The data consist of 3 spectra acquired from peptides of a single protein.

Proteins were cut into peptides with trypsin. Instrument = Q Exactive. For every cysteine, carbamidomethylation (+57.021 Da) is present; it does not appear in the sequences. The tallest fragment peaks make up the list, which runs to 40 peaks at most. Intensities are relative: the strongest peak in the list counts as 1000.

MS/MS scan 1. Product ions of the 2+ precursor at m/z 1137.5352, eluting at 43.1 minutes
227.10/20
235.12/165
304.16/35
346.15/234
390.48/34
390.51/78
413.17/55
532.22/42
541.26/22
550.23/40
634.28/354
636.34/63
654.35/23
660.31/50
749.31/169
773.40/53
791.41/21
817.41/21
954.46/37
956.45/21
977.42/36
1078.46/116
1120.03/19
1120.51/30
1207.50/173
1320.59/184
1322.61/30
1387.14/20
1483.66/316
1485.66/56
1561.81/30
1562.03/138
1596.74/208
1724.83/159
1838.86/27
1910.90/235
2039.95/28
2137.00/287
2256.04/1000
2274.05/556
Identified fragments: 304.16 (y2), 634.28 (y6), 749.31 (y7), 977.42 (y9), 1078.46 (y10), 1207.50 (y11), 1320.59 (y12), 1483.66 (y13), 1596.74 (y14), 1724.83 (y15), 1910.90 (y17), 2039.95 (y18), 2137.00 (y19), 235.12 (b2), 550.23 (b5), 791.41 (b7), 954.46 (b8), 346.15 (b3-H2O), 532.22 (b5-H2O), 660.31 (b6-H2O), 773.40 (b7-H2O), 2274.05 (parent), 227.10 (int. PE), 413.17 (int. PEAD), 541.26 (int. PEADK), 654.35 (int. PEADKL)
Rank 1: HPEADKLYIETLDDGSGEER
Estimated probability: 0.99

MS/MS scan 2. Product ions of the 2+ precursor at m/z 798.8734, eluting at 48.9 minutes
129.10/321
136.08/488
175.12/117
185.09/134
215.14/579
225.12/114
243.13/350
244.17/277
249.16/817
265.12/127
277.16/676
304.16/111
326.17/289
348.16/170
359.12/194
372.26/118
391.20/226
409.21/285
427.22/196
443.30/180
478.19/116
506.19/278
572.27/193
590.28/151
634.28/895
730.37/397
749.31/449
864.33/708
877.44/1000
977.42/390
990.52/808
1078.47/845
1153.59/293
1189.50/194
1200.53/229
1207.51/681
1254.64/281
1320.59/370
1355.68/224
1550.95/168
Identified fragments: 175.12 (y1), 304.16 (y2), 634.28 (y6), 749.31 (y7), 864.33 (y8), 977.42 (y9), 1078.47 (y10), 1207.51 (y11), 1320.59 (y12), 277.16 (b2), 1189.50 (y11-H2O), 249.16 (a2), 215.14 (int. TL), 136.08 (immonium Y)
Rank 1: LYIETLDDGSGEER
Estimated probability: 0.99
Apparently also in the isolation window: ELTTYIFGDDAKPK [z=2] - 243.13 (b2), 244.17 (y2), 372.26 (y3), 443.30 (y4), 730.37 (y7), 877.44 (y8), 990.52 (y9), 1153.59 (y10), 1254.64 (y11), 1355.68 (y12)

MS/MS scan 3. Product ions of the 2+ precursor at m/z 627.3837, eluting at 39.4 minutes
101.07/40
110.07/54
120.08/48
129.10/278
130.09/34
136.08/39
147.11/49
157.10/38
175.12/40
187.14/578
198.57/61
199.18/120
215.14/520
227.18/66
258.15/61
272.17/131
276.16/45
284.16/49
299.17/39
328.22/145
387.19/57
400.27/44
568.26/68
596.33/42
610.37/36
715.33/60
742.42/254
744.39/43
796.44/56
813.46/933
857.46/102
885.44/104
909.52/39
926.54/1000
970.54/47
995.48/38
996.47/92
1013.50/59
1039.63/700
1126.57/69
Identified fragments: 175.12 (y1), 272.17 (y2), 400.27 (y3), 742.42 (y6), 813.46 (y7), 926.54 (y8), 1039.63 (y9), 215.14 (b2), 328.22 (b3), 610.37 (y5-NH3), 796.44 (y7-NH3), 909.52 (y8-NH3), 187.14 (a2), 199.18 (int. II-CO), 227.18 (int. II)
Rank 1: TIIIADNLKPR
Estimated probability: 0.99
Apparently also in the isolation window: KLQGLFYEEK [z=2] - 147.11 (y1), 276.16 (y2), 568.26 (y4), 715.33 (y5), 885.44 (y7), 1013.50 (y8), 1126.57 (y9)

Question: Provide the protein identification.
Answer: Methionine--tRNA ligase (metG, A0A0B7GWC0, Treponema phagedenis).

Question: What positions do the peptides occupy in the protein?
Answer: HPEADKLYIETLDDGSGEER (621-640), LYIETLDDGSGEER (627-640), TIIIADNLKPR (659-669).

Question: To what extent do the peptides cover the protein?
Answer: 4%, that is 31 of 774 residues.